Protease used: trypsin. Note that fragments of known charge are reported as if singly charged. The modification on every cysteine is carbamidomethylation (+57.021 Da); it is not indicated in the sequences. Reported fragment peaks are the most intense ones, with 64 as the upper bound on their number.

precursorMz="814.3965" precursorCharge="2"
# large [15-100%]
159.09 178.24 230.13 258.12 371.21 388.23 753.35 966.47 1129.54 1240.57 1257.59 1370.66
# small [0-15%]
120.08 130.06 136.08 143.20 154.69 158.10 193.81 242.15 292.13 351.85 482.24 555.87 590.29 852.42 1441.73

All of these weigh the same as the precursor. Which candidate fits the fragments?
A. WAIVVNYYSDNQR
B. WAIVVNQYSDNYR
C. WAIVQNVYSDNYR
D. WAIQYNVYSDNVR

Answer D: WAIQYNVYSDNVR.

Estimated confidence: 99%
Assigned peaks:
ion	m/z
Y immonium	136.08
W immonium	159.09
a_2	230.13
internal IQ	242.15
b_2	258.12
internal QY	292.13
b_3	371.21
y_3	388.23
b_4-NH3	482.24
y_5	590.29
y_6	753.35
y_7	852.42
y_8	966.47
y_9	1129.54
b_10	1240.57
y_10	1257.59
y_11	1370.66
y_12	1441.73